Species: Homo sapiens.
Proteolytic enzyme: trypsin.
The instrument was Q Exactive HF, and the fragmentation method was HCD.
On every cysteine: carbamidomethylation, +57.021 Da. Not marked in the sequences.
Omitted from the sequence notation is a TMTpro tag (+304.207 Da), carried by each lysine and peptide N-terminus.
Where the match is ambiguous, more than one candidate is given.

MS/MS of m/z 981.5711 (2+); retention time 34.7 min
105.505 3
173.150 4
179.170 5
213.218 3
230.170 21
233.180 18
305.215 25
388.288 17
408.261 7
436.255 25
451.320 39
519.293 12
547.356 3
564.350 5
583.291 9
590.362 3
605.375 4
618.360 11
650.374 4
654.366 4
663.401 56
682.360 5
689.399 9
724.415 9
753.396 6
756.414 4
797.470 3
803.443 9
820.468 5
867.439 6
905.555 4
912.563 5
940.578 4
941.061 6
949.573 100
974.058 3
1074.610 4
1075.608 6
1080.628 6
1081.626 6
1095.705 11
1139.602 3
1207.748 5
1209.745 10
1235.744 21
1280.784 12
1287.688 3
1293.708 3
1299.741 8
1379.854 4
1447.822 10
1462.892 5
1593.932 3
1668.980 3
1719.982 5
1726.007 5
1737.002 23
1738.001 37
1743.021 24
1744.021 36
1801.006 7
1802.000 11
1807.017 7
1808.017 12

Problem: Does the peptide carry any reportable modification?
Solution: Yes. To report: oxidation on M2.

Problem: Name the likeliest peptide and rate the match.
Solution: MM[+15.9949]VANKPDK
Confidence: confident

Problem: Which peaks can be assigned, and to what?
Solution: 451.320 is y1 +K, 663.401 is y3 +PD, 1095.705 is y4 +K, 1209.745 is y5 +N, 605.375 is y5++, 1280.784 is y6 +A, 1379.854 is y7 +V, 436.255 is b1 +M, 583.291 is b2 +M[+15.9949], 682.360 is b3 +V, 753.396 is b4 +A, 867.439 is b5 +N, 1299.741 is b6 +K, 650.374 is b6++, 756.414 is b8++ +PD, 1462.892 is y8-CH4SO, 519.293 is b2-CH4SO, 618.360 is b3-CH4SO, 689.399 is b4-CH4SO, 803.443 is b5-CH4SO, 1235.744 is b6-CH4SO, 1447.822 is b8-CH4SO, 408.261 is a1, 654.366 is a3, 949.573 is prec-CH4SO++, 305.215 is whole tag